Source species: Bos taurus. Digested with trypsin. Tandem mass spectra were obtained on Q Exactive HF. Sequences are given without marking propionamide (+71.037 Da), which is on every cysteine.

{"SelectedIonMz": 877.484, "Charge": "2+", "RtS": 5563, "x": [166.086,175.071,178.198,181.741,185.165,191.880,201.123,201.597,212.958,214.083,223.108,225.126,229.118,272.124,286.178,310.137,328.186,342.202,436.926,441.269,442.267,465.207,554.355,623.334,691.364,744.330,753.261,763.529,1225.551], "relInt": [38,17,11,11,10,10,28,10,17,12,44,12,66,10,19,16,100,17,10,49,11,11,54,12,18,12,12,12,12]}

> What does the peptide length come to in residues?
It contains 16 residues.

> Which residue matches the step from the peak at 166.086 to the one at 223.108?
The gap amounts to 57.022; the matching residue is glycine (G) at residue mass 57.021.

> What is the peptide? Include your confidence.
DLVILLYETALLSSGF (high)

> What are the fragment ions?
y1 +F at 166.09, y2 +G at 223.11, y3 +S at 310.14, y6 +LLS at 623.33, b2 +DL at 229.12, b3 +V at 328.19, b4 +I at 441.27, b5 +L at 554.36, a2 at 201.12, int SS at 175.07, int TAL at 286.18

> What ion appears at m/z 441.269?
Peak m/z 441.269 -> b4: the first 4 residues (DLVI), charge 1+.

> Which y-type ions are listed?
y1, y2, y3 and y6.